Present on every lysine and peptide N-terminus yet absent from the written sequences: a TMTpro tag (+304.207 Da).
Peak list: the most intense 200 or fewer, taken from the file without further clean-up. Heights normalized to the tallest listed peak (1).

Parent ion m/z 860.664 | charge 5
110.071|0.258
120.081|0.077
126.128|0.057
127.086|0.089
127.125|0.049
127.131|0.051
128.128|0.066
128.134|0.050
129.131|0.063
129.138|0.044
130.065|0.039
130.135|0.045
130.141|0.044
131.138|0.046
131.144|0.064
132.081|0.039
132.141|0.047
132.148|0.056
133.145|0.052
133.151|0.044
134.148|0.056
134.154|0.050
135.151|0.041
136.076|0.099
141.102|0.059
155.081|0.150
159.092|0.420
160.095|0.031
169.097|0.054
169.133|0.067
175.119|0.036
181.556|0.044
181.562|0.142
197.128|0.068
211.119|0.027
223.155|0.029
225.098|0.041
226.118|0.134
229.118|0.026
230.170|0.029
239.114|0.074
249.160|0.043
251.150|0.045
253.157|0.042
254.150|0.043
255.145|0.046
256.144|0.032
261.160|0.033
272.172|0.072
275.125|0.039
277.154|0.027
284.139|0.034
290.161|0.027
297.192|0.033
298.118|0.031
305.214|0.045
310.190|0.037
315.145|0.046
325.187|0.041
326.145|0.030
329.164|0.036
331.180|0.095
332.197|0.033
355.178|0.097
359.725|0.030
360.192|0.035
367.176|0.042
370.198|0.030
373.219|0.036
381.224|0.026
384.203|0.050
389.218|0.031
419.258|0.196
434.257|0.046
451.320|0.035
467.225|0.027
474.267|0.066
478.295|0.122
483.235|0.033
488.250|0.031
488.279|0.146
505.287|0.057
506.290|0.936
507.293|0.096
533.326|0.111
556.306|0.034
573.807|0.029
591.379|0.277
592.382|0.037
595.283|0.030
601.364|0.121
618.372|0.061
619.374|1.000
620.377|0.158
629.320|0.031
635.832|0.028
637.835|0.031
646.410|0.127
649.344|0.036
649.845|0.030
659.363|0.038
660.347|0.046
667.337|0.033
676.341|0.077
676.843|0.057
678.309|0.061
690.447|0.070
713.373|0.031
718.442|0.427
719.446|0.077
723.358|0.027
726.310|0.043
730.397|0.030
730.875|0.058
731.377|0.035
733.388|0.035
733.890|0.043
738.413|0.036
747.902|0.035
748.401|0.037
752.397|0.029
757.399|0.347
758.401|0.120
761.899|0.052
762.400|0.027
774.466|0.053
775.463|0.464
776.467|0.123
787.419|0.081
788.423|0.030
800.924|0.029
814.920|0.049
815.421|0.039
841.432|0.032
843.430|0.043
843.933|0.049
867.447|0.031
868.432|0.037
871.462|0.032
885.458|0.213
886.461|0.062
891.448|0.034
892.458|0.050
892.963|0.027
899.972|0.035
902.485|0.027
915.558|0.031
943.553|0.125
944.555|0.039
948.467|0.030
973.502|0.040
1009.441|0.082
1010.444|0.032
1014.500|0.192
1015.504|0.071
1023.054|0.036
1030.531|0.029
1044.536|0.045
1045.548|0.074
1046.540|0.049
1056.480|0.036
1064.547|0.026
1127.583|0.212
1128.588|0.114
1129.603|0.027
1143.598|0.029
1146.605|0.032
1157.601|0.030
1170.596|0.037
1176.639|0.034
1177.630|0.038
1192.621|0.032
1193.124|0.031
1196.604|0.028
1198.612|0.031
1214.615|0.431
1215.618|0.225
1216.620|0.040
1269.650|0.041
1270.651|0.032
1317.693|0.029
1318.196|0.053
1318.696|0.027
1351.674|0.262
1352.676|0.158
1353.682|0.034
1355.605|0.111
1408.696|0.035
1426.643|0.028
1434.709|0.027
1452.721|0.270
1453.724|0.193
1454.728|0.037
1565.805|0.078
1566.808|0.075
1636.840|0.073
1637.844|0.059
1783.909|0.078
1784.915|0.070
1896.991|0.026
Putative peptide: NSLVGPAWQTGLHHLAGPVYIFAITHSLEQPWTTPR
Reliability: 99%
Modified residues: only the fixed ones
Elemental formula: C194[13C]7H301N51[15N]2O52
Intensity explained: 77%
Cleavages seen: 25 of 35
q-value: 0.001
Labelled peaks:
H immonium 110.071
F immonium 120.081
reporter ion 126.128
internal-GP-CO 127.086
reporter ion 127.125
reporter ion 127.131
reporter ion 128.128
reporter ion 128.134
reporter ion 129.131
reporter ion 129.138
reporter ion 130.135
reporter ion 130.141
reporter ion 131.138
reporter ion 131.144
reporter ion 132.141
reporter ion 132.148
reporter ion 133.145
reporter ion 133.151
reporter ion 134.148
reporter ion 134.154
reporter ion 135.151
Y immonium 136.076
internal-PA-CO 141.102
internal-GP 155.081
W immonium 159.092
W immonium isotope 160.095
internal-PA 169.097
internal-PV-CO 169.133
y1 175.119
internal-PV 197.128
internal-TH-CO 211.119
internal-LH-CO 223.155
internal-HS 225.098
internal-QP 226.118
internal-TH 239.114
internal-YI-CO 249.160
internal-LH 251.150
internal-VGP 254.150
y2-NH3 255.145
internal-PW-CO 256.144
internal-IF 261.160
y2 272.172
internal-HH 275.125
internal-YI 277.154
internal-PW 284.139
whole tag 305.214
internal-WQ 315.145
internal-VGPA 325.187
internal-THS 326.145
internal-IFA 332.197
internal-PAW 355.178
internal-PVY 360.192
y6-H2O^2+ 370.198
y3 373.219
b1 419.258
internal-HSLE 467.225
y4 474.267
a2 478.295
internal-PAWQ 483.235
b2-H2O 488.279
b2 506.290
b2 isotope 507.293
a3 591.379
a3 isotope 592.382
b3-H2O 601.364
b3 619.374
b3 isotope 620.377
y5 660.347
y11-H2O^2+ 667.337
y11^2+ 676.341
y11^2+ isotope 676.843
a4 690.447
b4 718.442
b4 isotope 719.446
y6 757.399
y6 isotope 758.401
b5 775.463
b5 isotope 776.467
y7-H2O 867.447
y7-NH3 868.432
y7 885.458
y7 isotope 886.461
y15^2+ 892.458
y15^2+ isotope 892.963
a7 915.558
b7 943.553
b7 isotope 944.555
y8 1014.500
y8 isotope 1015.504
y17^2+ 1030.531
y9 1127.583
y9 isotope 1128.588
y21^2+ 1192.621
y21^2+ isotope 1193.124
y10-H2O 1196.604
y10 1214.615
y10 isotope 1215.618
y10 2nd isotope 1216.620
y23^2+ 1317.693
y23^2+ isotope 1318.196
y23^2+ 2nd isotope 1318.696
y11 1351.674
y11 isotope 1352.676
y11 2nd isotope 1353.682
y12-H2O 1434.709
y12 1452.721
y12 isotope 1453.724
y12 2nd isotope 1454.728
y13 1565.805
y13 isotope 1566.808
y14 1636.840
y14 isotope 1637.844
y15 1783.909
y15 isotope 1784.915
y16 1896.991

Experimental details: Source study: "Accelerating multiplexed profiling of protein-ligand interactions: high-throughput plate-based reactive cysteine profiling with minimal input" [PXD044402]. The sample under study is from Homo sapiens. Sample details: strain: HEK293T; material: cell lysate; extract: DBIA-labelled cysteine peptides, streptavidin enrichment. Digestion was done with trypsin. How were the spectra acquired? On Orbitrap Eclipse, using HCD.